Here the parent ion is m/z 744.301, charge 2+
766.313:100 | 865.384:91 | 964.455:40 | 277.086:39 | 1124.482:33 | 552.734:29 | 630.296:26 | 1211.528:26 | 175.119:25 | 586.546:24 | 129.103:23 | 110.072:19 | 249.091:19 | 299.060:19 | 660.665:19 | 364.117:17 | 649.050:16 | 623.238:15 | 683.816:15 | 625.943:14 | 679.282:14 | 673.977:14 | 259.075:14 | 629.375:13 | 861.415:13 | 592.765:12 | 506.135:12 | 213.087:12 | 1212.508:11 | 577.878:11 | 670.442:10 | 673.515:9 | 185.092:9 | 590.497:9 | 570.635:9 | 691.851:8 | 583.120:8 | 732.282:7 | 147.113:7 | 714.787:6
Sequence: M(+15.99)ESC(+57.02)VVSAC(+57.02)SGER
Assignment confidence: 0.99
Could also be: -
Modified residues: oxidation on M1, carbamidomethylation on C4 and carbamidomethylation on C9
Calculated mass: 1486.5850 Da
Backbone bonds with an ion: 7 of 12
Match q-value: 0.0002
Organism: Trypanosoma brucei
Observed mass: 1486.587 Da
Stretches of unproven order: M1-E2, A8-E12
What each peak is: y1 = 175.12, b2-CH4SO = 213.09, a2 = 249.09, b2-H2O = 259.08, b2 = 277.09, b3 = 364.12, b4-H2O = 506.14, y6 = 679.28, y7 = 766.31, y8 = 865.38, y9 = 964.46, y10 = 1124.48, y11 = 1211.53

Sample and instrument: Species: Trypanosoma brucei. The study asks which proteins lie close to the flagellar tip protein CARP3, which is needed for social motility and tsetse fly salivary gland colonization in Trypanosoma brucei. The sample: material: cells; time: bloodstream form. The proteins had been digested by trypsin. Analysis was carried out on Q Exactive. The software merged each recognised isotope cluster into one peak at charge 1.